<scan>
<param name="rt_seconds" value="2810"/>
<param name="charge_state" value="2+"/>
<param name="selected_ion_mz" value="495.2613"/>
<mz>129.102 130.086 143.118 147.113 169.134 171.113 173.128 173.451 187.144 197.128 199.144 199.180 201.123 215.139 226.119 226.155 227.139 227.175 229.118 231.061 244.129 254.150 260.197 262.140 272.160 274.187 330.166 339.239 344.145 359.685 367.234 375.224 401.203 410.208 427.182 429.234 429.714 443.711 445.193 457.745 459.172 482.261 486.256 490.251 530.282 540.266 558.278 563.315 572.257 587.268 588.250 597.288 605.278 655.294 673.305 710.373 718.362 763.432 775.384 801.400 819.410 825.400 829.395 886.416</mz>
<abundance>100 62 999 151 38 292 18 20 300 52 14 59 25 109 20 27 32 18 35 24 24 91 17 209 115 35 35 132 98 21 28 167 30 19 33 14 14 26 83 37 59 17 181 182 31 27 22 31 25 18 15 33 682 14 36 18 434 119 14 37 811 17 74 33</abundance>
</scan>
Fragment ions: a2 = 143.118, y7 = 819.410, y5 = 605.278, y6 = 718.362, internal LT-CO = 187.144, b2 = 171.113, y2 = 262.140, y4 = 490.251, p-H2O++ = 486.256, y3 = 375.224, y1 = 147.113, b3 = 272.160, internal LT = 215.139, y1-H2O = 129.102, internal LDD = 344.145, b3-H2O = 254.150, internal TLDD = 445.193, y1-NH3 = 130.086, internal DDLD = 459.172, internal LT-H2O = 197.128, y8-H2O++ = 457.745, y7-H2O = 801.400, internal TLD = 330.166, internal LD = 229.118, b6-H2O = 597.288, y7-H2O++ = 401.203, b4-H2O = 367.234, internal LD-CO = 201.123, y2-H2O = 244.129, internal DD = 231.061, y6++ = 359.685, y7++ = 410.208, b7-H2O = 710.373, y5-H2O = 587.268, b5-H2O = 482.261, b8-H2O = 825.400, y5-NH3 = 588.250
Top candidate: GLTLDDLDK
Estimated confidence: confident, 99%
Alternative assignments: -
Modifications: none; Chemical formula: C42H72N10O17; Precursor error: +0.4 ppm; Neutral mass: 988.508 Da

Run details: Organisms in this study: Sulfurospirillum multivorans and Sulfurospirillum cavolei NBRC 109482. Digestion protease: trypsin. MS/MS on Orbitrap Fusion, fragmentation by HCD.